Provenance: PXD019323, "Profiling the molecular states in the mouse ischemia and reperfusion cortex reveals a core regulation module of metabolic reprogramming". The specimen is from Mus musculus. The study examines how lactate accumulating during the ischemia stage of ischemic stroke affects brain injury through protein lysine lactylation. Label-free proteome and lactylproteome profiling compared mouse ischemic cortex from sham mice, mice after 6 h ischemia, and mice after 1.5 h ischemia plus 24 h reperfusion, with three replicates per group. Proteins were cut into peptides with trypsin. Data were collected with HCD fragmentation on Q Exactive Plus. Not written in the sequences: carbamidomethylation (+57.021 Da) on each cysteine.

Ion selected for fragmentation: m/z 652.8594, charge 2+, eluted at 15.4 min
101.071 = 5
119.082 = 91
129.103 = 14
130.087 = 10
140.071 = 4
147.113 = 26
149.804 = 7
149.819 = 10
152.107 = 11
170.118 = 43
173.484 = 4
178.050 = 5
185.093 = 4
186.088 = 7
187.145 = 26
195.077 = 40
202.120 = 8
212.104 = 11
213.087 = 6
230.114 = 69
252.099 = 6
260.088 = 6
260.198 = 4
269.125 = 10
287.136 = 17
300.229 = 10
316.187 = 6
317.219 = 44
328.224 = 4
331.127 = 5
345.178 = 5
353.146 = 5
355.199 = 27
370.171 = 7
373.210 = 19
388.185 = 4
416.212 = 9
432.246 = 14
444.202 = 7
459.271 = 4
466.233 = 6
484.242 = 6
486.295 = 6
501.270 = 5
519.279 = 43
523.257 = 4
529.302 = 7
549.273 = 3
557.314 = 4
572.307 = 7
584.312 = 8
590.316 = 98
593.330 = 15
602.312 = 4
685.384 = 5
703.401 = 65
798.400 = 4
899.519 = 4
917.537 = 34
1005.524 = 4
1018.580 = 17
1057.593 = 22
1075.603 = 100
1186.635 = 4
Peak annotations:
101.071 → immonium Q
129.103 → y1-18
130.087 → y1-17
147.113 → y1
186.088 → internal QG
202.120 → a2
212.104 → b2-18
213.087 → b2-17
230.114 → b2
260.088 → internal SDG
260.198 → y2
269.125 → b3-18
287.136 → b3
300.229 → internal K(hib)I-28
316.187 → internal TK(hib)
317.219 → y3
328.224 → internal K(hib)I
331.127 → internal ASDG
355.199 → internal GTK(hib)-18
370.171 → b4-18
373.210 → internal GTK(hib)
388.185 → b4
432.246 → y4
459.271 → y8^2
486.295 → internal GTK(hib)I
501.270 → y5-18
519.279 → y5
529.302 → y10-18^2
572.307 → y6-18
584.312 → b5-18
590.316 → y6
593.330 → y11-18^2
602.312 → b5
685.384 → y7-18
703.401 → y7
899.519 → y8-18
917.537 → y8
1018.580 → y9
1057.593 → y10-18
1075.603 → y10
1186.635 → y11-17
Top hit: TQGTK(hib)IASDGLK 90%
Modifications: hydroxyisobutyrylation on K5
Elemental formula: C55H97N15O21
Monoisotopic mass: 1303.6983 Da
Backbone bonds with an ion: 10 of 11
Residues whose order the peaks leave open: T1-Q2